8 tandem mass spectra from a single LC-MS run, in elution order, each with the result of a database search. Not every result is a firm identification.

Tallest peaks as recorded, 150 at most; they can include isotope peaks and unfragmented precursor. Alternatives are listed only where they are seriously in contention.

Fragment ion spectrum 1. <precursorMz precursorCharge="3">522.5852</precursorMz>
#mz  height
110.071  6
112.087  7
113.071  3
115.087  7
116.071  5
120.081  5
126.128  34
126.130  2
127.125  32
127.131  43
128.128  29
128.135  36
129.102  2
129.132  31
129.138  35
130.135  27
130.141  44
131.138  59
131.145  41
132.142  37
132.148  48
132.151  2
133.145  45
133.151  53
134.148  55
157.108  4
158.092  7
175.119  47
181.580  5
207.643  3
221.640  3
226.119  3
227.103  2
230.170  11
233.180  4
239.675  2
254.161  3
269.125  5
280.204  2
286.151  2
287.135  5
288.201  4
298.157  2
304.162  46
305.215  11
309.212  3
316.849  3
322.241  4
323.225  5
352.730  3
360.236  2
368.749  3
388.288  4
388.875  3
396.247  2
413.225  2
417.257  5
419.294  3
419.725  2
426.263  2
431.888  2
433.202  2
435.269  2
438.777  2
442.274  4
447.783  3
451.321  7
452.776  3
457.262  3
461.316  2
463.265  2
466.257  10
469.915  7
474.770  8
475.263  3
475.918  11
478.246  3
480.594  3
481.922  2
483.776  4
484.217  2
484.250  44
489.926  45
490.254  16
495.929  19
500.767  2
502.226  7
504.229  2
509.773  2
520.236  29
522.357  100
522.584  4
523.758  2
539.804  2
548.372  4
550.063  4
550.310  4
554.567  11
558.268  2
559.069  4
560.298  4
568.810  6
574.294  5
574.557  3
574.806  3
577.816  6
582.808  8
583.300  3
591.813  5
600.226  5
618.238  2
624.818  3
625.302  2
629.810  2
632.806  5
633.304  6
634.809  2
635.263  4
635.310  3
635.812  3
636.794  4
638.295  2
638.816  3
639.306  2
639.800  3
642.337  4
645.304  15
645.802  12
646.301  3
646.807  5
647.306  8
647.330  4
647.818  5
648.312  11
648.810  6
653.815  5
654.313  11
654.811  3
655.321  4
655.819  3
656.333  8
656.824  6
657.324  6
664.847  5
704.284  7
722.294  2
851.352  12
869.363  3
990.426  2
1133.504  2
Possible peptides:
* [+304.2071]-RRFS[+79.9663]DSEER (confidence 0.98)
Monoisotopic mass: 1564.7320 Da; Intensity explained: 60%; Cleavages seen: 7 of 8; Neutral mass: 1564.734 Da
Marked peaks: 175.119 is y1 | 304.162 is y2 | 433.202 is y3 | 520.236 is y4 | 635.263 is y5 | 461.316 is b1 | 309.212 is b2²⁺ | 157.108 is y1-H2O | 158.092 is y1-NH3 | 286.151 is y2-H2O | 287.135 is y2-NH3 | 502.226 is y4-H2O | 618.238 is y5-NH3 | 704.284 is y6-H3PO4 | 851.352 is y7-H3PO4 | 504.229 is y8-H3PO4²⁺ | 417.257 is b4-H3PO4²⁺ | 474.770 is b5-H3PO4²⁺ | 558.268 is b6-H2O²⁺ | 582.808 is b7-H3PO4²⁺ | 647.330 is b8-H3PO4²⁺ | 489.926 is parent-H3PO4³⁺ | 522.584 is parent³⁺ | 112.087 is immonium R-NH3 | 120.081 is immonium F | 305.215 is tag ion | 126.128 is reporter | 126.130 is reporter | 127.125 is reporter | 127.131 is reporter | 128.128 is reporter | 128.135 is reporter | 129.132 is reporter | 129.138 is reporter | 130.135 is reporter | 130.141 is reporter | 131.138 is reporter | 131.145 is reporter | 132.142 is reporter | 132.148 is reporter | 132.151 is reporter | 133.145 is reporter | 133.151 is reporter | 134.148 is reporter

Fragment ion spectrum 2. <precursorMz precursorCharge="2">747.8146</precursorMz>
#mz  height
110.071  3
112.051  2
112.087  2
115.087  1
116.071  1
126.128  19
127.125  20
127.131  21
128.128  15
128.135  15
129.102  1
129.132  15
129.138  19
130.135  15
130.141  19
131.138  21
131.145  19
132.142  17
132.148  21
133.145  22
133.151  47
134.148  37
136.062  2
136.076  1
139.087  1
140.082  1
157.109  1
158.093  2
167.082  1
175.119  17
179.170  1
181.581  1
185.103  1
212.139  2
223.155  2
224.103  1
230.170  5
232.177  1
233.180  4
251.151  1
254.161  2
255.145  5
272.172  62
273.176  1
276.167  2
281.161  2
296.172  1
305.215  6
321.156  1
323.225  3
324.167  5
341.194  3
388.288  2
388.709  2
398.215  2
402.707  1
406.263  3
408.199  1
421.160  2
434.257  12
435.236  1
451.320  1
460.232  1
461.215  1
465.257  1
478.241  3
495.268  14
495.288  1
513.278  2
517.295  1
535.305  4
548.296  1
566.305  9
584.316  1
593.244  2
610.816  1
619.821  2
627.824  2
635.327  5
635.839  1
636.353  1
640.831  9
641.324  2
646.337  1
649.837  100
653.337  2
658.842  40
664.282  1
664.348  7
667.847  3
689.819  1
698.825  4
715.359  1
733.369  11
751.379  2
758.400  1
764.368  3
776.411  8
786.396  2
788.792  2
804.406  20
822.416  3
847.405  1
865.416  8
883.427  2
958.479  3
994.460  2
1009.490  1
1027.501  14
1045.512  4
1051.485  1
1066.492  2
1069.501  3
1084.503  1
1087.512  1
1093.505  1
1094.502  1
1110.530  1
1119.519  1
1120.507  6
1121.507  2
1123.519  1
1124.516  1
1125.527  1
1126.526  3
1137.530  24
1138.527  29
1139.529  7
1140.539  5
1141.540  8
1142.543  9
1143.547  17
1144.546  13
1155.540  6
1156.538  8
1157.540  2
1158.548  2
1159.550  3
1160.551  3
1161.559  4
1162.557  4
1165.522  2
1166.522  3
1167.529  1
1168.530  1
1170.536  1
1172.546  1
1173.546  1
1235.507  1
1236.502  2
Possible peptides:
* [+304.2071]-ETES[+79.9663]APGS[+79.9663]PR (confidence 0.98)
Monoisotopic mass: 1493.6125 Da; Intensity explained: 53%; Cleavages seen: 7 of 9; Neutral mass: 1493.615 Da
Marked peaks: 175.119 is y1 | 272.172 is y2 | 593.244 is y5 | 664.282 is y6 | 434.257 is b1 | 535.305 is b2 | 664.348 is b3 | 157.109 is y1-H2O | 158.093 is y1-NH3 | 254.161 is y2-H2O | 255.145 is y2-NH3 | 341.194 is y3-H3PO4 | 421.160 is y3-H2O | 398.215 is y4-H3PO4 | 495.268 is y5-H3PO4 | 566.305 is y6-H3PO4 | 517.295 is b2-H2O | 646.337 is b3-H2O | 733.369 is b4-H3PO4 | 804.406 is b5-H3PO4 | 958.479 is b7-H3PO4 | 406.263 is a1 | 636.353 is a3 | 698.825 is parent-H3PO4²⁺ | 112.087 is immonium R-NH3 | 305.215 is tag ion | 126.128 is reporter | 127.125 is reporter | 127.131 is reporter | 128.128 is reporter | 128.135 is reporter | 129.132 is reporter | 129.138 is reporter | 130.135 is reporter | 130.141 is reporter | 131.138 is reporter | 131.145 is reporter | 132.142 is reporter | 132.148 is reporter | 133.145 is reporter | 133.151 is reporter | 134.148 is reporter | 273.176 is y2 isotope

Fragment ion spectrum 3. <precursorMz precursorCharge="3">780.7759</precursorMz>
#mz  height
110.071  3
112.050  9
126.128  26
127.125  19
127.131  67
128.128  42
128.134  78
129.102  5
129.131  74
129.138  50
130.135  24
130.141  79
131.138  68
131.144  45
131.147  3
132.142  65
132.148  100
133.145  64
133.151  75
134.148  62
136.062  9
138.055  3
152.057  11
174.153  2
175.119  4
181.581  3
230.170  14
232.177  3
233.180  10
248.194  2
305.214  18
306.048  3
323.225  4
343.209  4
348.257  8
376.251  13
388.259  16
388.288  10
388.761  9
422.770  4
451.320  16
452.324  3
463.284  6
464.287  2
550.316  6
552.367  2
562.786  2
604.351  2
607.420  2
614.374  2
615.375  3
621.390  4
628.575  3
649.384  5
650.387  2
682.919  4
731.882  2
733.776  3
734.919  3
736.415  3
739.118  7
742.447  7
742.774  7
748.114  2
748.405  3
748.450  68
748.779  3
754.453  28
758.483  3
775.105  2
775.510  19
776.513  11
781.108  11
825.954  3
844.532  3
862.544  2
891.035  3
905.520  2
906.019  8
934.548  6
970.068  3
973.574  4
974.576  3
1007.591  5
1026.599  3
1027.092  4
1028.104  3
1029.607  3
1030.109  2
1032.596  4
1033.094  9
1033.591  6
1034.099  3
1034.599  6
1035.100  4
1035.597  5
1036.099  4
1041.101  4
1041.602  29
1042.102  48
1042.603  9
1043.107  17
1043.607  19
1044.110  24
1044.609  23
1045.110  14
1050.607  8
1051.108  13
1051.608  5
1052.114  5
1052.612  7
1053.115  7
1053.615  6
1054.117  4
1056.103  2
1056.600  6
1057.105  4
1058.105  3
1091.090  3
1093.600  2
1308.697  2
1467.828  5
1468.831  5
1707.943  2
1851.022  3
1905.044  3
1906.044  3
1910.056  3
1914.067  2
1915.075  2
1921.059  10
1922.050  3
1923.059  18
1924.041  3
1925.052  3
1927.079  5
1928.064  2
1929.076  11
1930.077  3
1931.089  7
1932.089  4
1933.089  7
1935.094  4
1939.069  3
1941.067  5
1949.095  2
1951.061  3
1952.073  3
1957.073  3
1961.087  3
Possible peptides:
* [+304.2071]-ASSVSTK[+304.2071]ES[+79.9663]PARK[+304.2071] (confidence 0.95)
Monoisotopic mass: 2339.3032 Da; Intensity explained: 60%; Cleavages seen: 8 of 12; Neutral mass: 2339.306 Da
Marked peaks: 451.320 is y1 | 607.420 is y2 | 775.510 is y4 | 388.259 is y4²⁺ | 376.251 is b1 | 463.284 is b2 | 550.316 is b3 | 649.384 is b4 | 736.415 is b5 | 758.483 is y4-NH3 | 844.532 is y5-H3PO4 | 422.770 is y5-H3PO4²⁺ | 973.574 is y6-H3PO4 | 1467.828 is b9-H3PO4 | 348.257 is a1 | 621.390 is a4 | 748.114 is parent-H3PO4³⁺ | 775.105 is parent-NH3³⁺ | 305.214 is tag ion | 126.128 is reporter | 127.125 is reporter | 127.131 is reporter | 128.128 is reporter | 128.134 is reporter | 129.131 is reporter | 129.138 is reporter | 130.135 is reporter | 130.141 is reporter | 131.138 is reporter | 131.144 is reporter | 131.147 is reporter | 132.142 is reporter | 132.148 is reporter | 133.145 is reporter | 133.151 is reporter | 134.148 is reporter | 388.761 is y4²⁺ isotope | 452.324 is y1 isotope | 464.287 is b2 isotope | 650.387 is b4 isotope | 776.513 is y4 isotope | 974.576 is y6-H3PO4 isotope | 1468.831 is b9-H3PO4 isotope

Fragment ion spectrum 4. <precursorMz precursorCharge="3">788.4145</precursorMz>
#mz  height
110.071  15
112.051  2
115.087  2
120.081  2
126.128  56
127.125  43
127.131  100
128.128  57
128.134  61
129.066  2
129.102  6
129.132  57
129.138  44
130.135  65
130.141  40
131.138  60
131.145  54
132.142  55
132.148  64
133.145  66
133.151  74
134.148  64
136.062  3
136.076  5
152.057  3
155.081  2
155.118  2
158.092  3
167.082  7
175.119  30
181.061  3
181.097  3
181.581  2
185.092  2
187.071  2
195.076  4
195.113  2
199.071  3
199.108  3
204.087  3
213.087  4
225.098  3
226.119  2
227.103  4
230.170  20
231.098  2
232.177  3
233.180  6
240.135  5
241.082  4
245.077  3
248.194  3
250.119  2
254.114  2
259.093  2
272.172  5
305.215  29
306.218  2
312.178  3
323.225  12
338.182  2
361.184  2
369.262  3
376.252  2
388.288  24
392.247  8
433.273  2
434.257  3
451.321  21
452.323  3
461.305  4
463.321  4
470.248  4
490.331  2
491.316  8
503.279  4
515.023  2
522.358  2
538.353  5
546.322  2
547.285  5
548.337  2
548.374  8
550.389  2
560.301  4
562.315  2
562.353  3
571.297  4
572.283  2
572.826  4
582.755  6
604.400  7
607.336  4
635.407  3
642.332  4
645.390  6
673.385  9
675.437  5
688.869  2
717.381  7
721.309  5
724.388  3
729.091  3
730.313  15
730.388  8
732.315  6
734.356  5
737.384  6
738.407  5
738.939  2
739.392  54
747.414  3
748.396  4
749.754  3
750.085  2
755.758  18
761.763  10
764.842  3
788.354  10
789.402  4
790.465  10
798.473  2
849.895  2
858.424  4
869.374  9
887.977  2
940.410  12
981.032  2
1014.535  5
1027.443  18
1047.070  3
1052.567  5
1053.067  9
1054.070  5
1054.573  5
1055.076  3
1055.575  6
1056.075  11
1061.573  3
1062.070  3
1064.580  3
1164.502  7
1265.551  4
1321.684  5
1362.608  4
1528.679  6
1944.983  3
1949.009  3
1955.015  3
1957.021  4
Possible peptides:
* [+304.2071]-SVLADQGK[+304.2071]S[+79.9663]FATASHR (confidence 0.98)
Monoisotopic mass: 2362.2292 Da; Intensity explained: 66%; Cleavages seen: 10 of 15; Neutral mass: 2362.222 Da
Marked peaks: 175.119 is y1 | 312.178 is y2 | 470.248 is y4 | 571.297 is y5 | 642.332 is y6 | 392.247 is b1 | 491.316 is b2 | 604.400 is b3 | 675.437 is b4 | 790.465 is b5 | 158.092 is y1-NH3 | 858.424 is y8-H3PO4 | 738.407 is y11-H3PO4²⁺ | 738.939 is b9-H3PO4²⁺ | 887.977 is b11-H2O²⁺ | 463.321 is a2 | 755.758 is parent-H3PO4³⁺ | 110.071 is immonium H | 120.081 is immonium F | 305.215 is tag ion | 126.128 is reporter | 127.125 is reporter | 127.131 is reporter | 128.128 is reporter | 128.134 is reporter | 129.132 is reporter | 129.138 is reporter | 130.135 is reporter | 130.141 is reporter | 131.138 is reporter | 131.145 is reporter | 132.142 is reporter | 132.148 is reporter | 133.145 is reporter | 133.151 is reporter | 134.148 is reporter | 306.218 is tag ion isotope

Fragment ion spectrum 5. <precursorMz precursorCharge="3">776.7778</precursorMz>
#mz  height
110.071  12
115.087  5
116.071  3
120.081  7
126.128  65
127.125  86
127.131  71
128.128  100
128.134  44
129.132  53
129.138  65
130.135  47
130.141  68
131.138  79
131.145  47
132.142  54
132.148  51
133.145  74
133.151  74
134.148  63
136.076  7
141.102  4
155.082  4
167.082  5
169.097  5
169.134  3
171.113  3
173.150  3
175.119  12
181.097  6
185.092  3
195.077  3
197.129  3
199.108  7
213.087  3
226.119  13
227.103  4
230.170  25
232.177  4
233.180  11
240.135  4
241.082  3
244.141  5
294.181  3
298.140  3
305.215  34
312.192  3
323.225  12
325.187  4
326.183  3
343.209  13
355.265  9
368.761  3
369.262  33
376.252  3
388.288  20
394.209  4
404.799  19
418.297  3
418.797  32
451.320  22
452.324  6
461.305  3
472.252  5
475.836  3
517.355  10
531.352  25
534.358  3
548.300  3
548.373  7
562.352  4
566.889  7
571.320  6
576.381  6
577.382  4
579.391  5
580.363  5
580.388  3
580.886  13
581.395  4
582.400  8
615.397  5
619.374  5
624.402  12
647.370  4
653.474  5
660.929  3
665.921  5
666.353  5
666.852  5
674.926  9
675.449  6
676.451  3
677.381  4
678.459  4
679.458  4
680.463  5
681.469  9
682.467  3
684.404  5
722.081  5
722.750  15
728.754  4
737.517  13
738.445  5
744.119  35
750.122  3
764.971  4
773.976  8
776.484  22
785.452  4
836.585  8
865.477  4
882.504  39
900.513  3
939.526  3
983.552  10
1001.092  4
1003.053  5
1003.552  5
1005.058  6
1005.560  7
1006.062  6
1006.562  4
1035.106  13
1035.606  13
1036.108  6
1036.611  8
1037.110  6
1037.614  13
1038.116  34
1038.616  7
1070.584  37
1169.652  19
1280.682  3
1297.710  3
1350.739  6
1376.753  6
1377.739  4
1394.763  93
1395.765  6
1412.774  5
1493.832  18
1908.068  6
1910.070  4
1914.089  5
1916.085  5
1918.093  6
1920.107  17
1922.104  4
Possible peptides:
* [+304.2071]-K[+304.2071]VPQVSTPTLVEVS[+79.9663]R (confidence 0.99)
Monoisotopic mass: 2327.3111 Da; Intensity explained: 72%; Cleavages seen: 8 of 14; Neutral mass: 2327.312 Da
Marked peaks: 175.119 is y1 | 737.517 is b1 | 369.262 is b1²⁺ | 836.585 is b2 | 418.797 is b2²⁺ | 531.352 is b4²⁺ | 580.886 is b5²⁺ | 624.402 is b6²⁺ | 674.926 is b7²⁺ | 773.976 is b9²⁺ | 244.141 is y2-H3PO4 | 343.209 is y3-H3PO4 | 472.252 is y4-H3PO4 | 571.320 is y5-H3PO4 | 684.404 is y6-H3PO4 | 785.452 is y7-H3PO4 | 882.504 is y8-H3PO4 | 983.552 is y9-H3PO4 | 1070.584 is y10-H3PO4 | 1169.652 is y11-H3PO4 | 1297.710 is y12-H3PO4 | 1394.763 is y13-H3PO4 | 1493.832 is y14-H3PO4 | 615.397 is b6-H2O²⁺ | 665.921 is b7-H2O²⁺ | 764.971 is b9-H2O²⁺ | 744.119 is parent-H3PO4³⁺ | 169.134 is int VP-CO | 171.113 is int TP-CO | 181.097 is int TP-H2O | 197.129 is int VP | 199.108 is int TP | 226.119 is int PQ | 294.181 is int PTL-H2O | 312.192 is int PTL | 325.187 is int VPQ | 305.215 is tag ion | 126.128 is reporter | 127.125 is reporter | 127.131 is reporter | 128.128 is reporter | 128.134 is reporter | 129.132 is reporter | 129.138 is reporter | 130.135 is reporter | 130.141 is reporter | 131.138 is reporter | 131.145 is reporter | 132.142 is reporter | 132.148 is reporter | 133.145 is reporter | 133.151 is reporter | 134.148 is reporter | 1395.765 is y13-H3PO4 isotope

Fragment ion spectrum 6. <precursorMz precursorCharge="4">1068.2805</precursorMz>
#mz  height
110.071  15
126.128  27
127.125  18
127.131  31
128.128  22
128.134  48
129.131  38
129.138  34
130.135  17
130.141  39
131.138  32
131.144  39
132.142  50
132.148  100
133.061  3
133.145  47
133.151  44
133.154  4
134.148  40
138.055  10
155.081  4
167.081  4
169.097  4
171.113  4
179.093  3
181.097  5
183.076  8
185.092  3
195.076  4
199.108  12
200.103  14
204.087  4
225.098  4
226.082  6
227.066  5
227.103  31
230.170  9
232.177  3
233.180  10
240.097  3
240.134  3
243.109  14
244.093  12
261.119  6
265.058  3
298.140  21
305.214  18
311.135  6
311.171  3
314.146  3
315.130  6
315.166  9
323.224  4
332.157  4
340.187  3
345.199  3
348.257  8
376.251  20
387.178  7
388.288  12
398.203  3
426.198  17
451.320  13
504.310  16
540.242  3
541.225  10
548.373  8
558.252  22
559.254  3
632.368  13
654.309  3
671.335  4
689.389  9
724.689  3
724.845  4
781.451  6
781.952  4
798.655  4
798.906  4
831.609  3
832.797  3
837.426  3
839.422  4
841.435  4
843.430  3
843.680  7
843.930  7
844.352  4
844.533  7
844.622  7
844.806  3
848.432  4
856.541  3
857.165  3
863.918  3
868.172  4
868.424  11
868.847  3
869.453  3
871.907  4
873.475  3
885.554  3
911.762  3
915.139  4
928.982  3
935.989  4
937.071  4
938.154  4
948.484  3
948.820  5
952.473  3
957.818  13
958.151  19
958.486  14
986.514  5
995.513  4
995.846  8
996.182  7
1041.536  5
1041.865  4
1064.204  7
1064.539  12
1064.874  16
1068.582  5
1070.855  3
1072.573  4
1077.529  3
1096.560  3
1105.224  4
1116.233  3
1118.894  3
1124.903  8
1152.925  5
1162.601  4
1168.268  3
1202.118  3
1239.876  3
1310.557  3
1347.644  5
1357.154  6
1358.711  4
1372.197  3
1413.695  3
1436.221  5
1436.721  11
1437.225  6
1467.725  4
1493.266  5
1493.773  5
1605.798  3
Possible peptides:
* [+304.2071]-AQQGPSAQGK[+304.2071]PTYFREEEEEIHS[+79.9663]PTLLPEAQN (confidence 0.80)
* [+304.2071]-AQQGPSAQGK[+304.2071]PTYFREEEEEIHSPT[+79.9663]LLPEAQN (confidence 0.05)
* something else (confidence 0.15)
The doubt is over which residue is modified.
Neutral mass: 4269.093 Da
Marked peaks (best match): 261.119 is y2 | 332.157 is y3 | 558.252 is y5 | 671.335 is y6 | 376.251 is b1 | 504.310 is b2 | 632.368 is b3 | 689.389 is b4 | 873.475 is b6 | 1072.573 is b8 | 781.451 is b10²⁺ | 1436.221 is b20²⁺ | 957.818 is b20³⁺ | 995.513 is b21³⁺ | 243.109 is y2-H2O | 244.093 is y2-NH3 | 314.146 is y3-H2O | 315.130 is y3-NH3 | 540.242 is y5-H2O | 541.225 is y5-NH3 | 654.309 is y6-NH3 | 348.257 is a1 | 298.140 is int PEA | 340.187 is int LPE | 426.198 is int PEAQ | 110.071 is immonium H | 305.214 is tag ion | 126.128 is reporter | 127.125 is reporter | 127.131 is reporter | 128.128 is reporter | 128.134 is reporter | 129.131 is reporter | 129.138 is reporter | 130.135 is reporter | 130.141 is reporter | 131.138 is reporter | 131.144 is reporter | 132.142 is reporter | 132.148 is reporter | 133.145 is reporter | 133.151 is reporter | 133.154 is reporter | 134.148 is reporter | 559.254 is y5 isotope | 781.952 is b10²⁺ isotope | 958.151 is b20³⁺ isotope | 958.486 is b20³⁺ 2nd isotope | 995.846 is b21³⁺ isotope | 996.182 is b21³⁺ 2nd isotope | 1436.721 is b20²⁺ isotope | 1437.225 is b20²⁺ 2nd isotope

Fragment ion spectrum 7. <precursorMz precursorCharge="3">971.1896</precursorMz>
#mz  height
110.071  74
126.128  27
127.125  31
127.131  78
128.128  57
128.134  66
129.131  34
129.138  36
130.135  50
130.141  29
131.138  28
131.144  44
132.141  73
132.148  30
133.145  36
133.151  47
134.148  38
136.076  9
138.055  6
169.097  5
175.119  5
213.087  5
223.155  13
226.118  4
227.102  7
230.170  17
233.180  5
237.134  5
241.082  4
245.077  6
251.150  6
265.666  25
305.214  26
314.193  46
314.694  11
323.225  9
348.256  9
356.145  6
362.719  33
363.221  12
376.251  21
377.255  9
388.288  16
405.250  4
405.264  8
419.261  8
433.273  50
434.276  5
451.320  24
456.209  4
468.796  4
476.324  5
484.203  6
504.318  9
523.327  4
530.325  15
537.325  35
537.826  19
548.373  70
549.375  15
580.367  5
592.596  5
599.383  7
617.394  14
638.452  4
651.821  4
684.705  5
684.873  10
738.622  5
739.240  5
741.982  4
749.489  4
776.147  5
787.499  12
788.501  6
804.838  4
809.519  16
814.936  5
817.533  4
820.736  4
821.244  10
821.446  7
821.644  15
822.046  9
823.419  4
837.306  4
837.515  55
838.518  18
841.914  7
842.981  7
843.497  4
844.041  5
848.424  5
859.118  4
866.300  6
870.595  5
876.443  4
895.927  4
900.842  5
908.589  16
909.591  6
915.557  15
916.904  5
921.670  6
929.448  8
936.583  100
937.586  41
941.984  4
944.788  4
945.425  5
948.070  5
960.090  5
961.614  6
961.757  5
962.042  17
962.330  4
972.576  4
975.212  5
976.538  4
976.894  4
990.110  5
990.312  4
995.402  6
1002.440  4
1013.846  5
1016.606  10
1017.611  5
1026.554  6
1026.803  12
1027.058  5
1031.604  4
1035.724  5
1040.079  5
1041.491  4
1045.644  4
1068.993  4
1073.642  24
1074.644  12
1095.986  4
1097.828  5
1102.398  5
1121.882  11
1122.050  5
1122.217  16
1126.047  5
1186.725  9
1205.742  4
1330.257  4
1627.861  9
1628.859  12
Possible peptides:
* [+304.2071]-AGPPPLVHIPEEGAQTGAGLS[+79.9663]PK[+304.2071] (confidence 0.99)
Monoisotopic mass: 2910.5502 Da; Intensity explained: 70%; Cleavages seen: 9 of 22; Neutral mass: 2910.547 Da
Marked peaks: 451.320 is y1 | 548.373 is y2 | 376.251 is b1 | 433.273 is b2 | 530.325 is b3 | 837.515 is b6 | 936.583 is b7 | 1073.642 is b8 | 537.325 is b8²⁺ | 1186.725 is b9 | 617.394 is y3-H3PO4 | 787.499 is y5-H3PO4 | 915.557 is y7-H3PO4 | 1016.606 is y8-H3PO4 | 1627.861 is y14-H3PO4 | 348.256 is a1 | 809.519 is a6 | 908.589 is a7 | 1045.644 is a8 | 223.155 is int HI-CO | 227.102 is int PE | 237.134 is int VH | 251.150 is int HI | 356.145 is int PEE | 405.250 is int PPPL | 484.203 is int PEEGA | 504.318 is int PPPLV | 110.071 is immonium H | 305.214 is tag ion | 126.128 is reporter | 127.125 is reporter | 127.131 is reporter | 128.128 is reporter | 128.134 is reporter | 129.131 is reporter | 129.138 is reporter | 130.135 is reporter | 130.141 is reporter | 131.138 is reporter | 131.144 is reporter | 132.141 is reporter | 132.148 is reporter | 133.145 is reporter | 133.151 is reporter | 134.148 is reporter | 377.255 is b1 isotope | 434.276 is b2 isotope | 537.826 is b8²⁺ isotope | 549.375 is y2 isotope | 788.501 is y5-H3PO4 isotope | 838.518 is b6 isotope | 909.591 is a7 isotope | 937.586 is b7 isotope | 1017.611 is y8-H3PO4 isotope | 1074.644 is b8 isotope | 1628.859 is y14-H3PO4 isotope

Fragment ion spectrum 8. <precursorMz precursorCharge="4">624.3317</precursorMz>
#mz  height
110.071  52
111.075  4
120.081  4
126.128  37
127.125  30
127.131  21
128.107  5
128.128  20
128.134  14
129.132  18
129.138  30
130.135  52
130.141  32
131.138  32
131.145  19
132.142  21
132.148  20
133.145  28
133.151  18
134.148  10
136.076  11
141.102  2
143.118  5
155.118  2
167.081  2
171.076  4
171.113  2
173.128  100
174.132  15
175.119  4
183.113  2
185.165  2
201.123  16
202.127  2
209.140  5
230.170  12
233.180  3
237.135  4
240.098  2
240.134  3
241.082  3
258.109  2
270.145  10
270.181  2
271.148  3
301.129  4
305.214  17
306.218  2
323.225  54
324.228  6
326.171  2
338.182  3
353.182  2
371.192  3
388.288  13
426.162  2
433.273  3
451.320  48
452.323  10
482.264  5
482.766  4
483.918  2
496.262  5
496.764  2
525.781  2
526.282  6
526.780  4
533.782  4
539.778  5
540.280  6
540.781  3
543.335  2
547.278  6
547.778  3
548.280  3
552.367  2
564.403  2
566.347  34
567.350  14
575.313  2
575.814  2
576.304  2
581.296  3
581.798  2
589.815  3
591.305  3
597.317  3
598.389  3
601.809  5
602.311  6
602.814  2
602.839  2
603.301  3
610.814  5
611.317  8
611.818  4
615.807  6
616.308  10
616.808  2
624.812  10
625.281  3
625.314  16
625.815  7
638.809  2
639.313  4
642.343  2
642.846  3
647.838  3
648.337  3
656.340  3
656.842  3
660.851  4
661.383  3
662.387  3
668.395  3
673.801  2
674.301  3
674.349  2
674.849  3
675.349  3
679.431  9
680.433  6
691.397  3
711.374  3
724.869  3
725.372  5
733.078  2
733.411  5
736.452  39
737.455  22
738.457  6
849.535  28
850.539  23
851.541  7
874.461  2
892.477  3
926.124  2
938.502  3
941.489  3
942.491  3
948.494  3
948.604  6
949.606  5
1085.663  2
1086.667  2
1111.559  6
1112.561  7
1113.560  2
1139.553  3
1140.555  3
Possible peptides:
* [+304.2071]-SLSTS[+79.9663]GESLYHVLGLDK[+304.2071] (confidence 0.30)
* [+304.2071]-SLS[+79.9663]TSGESLYHVLGLDK[+304.2071] (confidence 0.25)
* [+304.2071]-SLST[+79.9663]SGESLYHVLGLDK[+304.2071] (confidence 0.20)
* [+304.2071]-SLSTSGES[+79.9663]LYHVLGLDK[+304.2071] (confidence 0.15)
The doubt is over which residue is modified.
Neutral mass: 2493.298 Da
Marked peaks (best match): 451.320 is y1 | 566.347 is y2 | 679.431 is y3 | 736.452 is y4 | 849.535 is y5 | 948.604 is y6 | 1085.663 is y7 | 543.335 is y7²⁺ | 948.494 is b7-H3PO4 | 724.869 is b11-H3PO4²⁺ | 270.181 is int VLG | 110.071 is immonium H | 136.076 is immonium Y | 305.214 is tag ion | 126.128 is reporter | 127.125 is reporter | 127.131 is reporter | 128.128 is reporter | 128.134 is reporter | 129.132 is reporter | 129.138 is reporter | 130.135 is reporter | 130.141 is reporter | 131.138 is reporter | 131.145 is reporter | 132.142 is reporter | 132.148 is reporter | 133.145 is reporter | 133.151 is reporter | 134.148 is reporter | 111.075 is immonium H isotope | 306.218 is tag ion isotope | 452.323 is y1 isotope | 567.350 is y2 isotope | 680.433 is y3 isotope | 737.455 is y4 isotope | 738.457 is y4 2nd isotope | 850.539 is y5 isotope | 851.541 is y5 2nd isotope | 949.606 is y6 isotope | 1086.667 is y7 isotope

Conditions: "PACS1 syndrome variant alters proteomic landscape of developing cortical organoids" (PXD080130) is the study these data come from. Species of origin: Homo sapiens. The sample: material: cortical organoids. The proteins were cleaved with trypsin. Acquisition details: instrument Orbitrap Fusion Lumos, fragmentation HCD.